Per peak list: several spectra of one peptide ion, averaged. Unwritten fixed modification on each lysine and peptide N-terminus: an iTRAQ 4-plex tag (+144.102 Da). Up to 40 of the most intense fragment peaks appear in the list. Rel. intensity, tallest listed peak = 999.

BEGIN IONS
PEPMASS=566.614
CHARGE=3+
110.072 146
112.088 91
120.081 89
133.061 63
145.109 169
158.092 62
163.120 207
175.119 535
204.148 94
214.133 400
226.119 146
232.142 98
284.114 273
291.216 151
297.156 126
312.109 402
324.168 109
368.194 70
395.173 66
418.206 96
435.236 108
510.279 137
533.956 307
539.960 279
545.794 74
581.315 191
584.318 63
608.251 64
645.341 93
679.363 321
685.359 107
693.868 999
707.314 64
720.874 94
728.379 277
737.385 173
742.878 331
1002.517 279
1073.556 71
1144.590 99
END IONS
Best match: S[+79.9663]PQAAPSRPFPYR
Match confidence: 0.99
Molecular formula: C71[13C]3H113N21[15N]O22P
Explained intensity: 65%
Order taken from the database: P6-R8, P9-F10, P11-Y12
Peak labels: y12++ = 693.87, y1+ = 175.12, b1+ = 312.11, y5+ = 679.36, prec-H3PO4+++ = 533.96, y8-NH3+ = 1002.52, a1+ = 284.11, y10++ = 581.32, intact tag = 145.11, PQ internal = 226.12, y8++ = 510.28, PQA internal = 297.16, y3+ = 435.24, y12-NH3++ = 685.36, y10-NH3+ = 1144.59, y3-NH3+ = 418.21, y11++ = 645.34, Imm-R-NH3 = 112.09, Imm-F = 120.08, y9++ = 545.79, y9-NH3+ = 1073.56, PQAA internal = 368.19, b4+ = 608.25, y1-NH3+ = 158.09

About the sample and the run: This one is from Mus musculus. Fragment ions were generated by HCD.